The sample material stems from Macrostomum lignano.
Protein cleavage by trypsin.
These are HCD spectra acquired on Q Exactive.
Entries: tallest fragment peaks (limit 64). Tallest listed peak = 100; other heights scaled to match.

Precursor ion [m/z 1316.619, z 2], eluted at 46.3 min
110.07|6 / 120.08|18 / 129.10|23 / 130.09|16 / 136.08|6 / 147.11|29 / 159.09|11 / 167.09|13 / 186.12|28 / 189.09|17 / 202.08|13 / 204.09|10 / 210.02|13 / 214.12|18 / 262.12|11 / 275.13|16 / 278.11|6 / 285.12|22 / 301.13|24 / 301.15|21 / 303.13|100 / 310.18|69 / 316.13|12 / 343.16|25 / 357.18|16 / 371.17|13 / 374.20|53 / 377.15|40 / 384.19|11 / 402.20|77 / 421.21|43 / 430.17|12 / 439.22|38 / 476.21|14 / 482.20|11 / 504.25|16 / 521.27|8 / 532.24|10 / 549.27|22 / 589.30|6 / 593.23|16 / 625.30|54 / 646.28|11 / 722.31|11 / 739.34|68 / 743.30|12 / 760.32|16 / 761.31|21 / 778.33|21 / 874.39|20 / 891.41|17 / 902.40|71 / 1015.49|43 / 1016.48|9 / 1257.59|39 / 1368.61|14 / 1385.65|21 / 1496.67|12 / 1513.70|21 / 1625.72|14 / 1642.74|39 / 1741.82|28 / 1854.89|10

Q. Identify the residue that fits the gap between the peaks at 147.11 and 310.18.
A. Subtraction gives 163.07, which matches the residue mass of tyrosine (Y) (163.06).

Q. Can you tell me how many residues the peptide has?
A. The peptide has 21 residues.

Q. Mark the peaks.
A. y1 +K 147.11; y2 +Y 310.18; y3 +E 439.22; y4 +W 625.30; y5 +N 739.34; y6 +Y 902.40; y7 +L 1015.49; y9 +NQ 1257.59; y10 +Q 1385.65; y11 +Q 1513.70; y12 +E 1642.74; y13 +V 1741.82; y14 +I 1854.89; b2 +TS 189.09; b3 +N 303.13; b4 +V 402.20; b5 +F 549.27; b7 +ND 778.33; b8 +I 891.41; y1-H2O 129.10; y1-NH3 130.09; y3-H2O 421.21; y5-NH3 722.31; y10-NH3 1368.61; y11-NH3 1496.67; y12-NH3 1625.72; b3-H2O 285.12; b4-H2O 384.19; b5-NH3 532.24; b6-NH3 646.28; b7-H2O 760.32; b7-NH3 761.31; b8-NH3 874.39; a3 275.13; a4 374.20; a5 521.27; NV-CO internal 186.12; SN internal 202.08; NV internal 214.12; FN internal 262.12; YN internal 278.11; NW internal 301.13; SNV internal 301.15; WE internal 316.13; NDI internal 343.16; VEQ internal 357.18; QQN internal 371.17; FND internal 377.15; NWE internal 430.17; VFND internal 476.21; YNWE internal 593.23; Imm-F 120.08; Imm-Y 136.08; Imm-W 159.09

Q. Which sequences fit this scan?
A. TSNVFNDIVEQQNQLYNWEYK (prob. 0.99)

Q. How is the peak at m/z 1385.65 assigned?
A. The peak at m/z 1385.65 is y10: the last 10 residues (QNQLYNWEYK), charge 1+.

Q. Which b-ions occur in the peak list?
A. b2, b3, b4, b5, b7 and b8.

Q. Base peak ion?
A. The m/z 303.13 peak is b3, meaning the first 3 residues (TSN), charge 1+.

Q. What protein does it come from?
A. Zonadhesin (A0A1I8GP21), residues 2413 to 2433 (other genes whose proteins hold it: 3).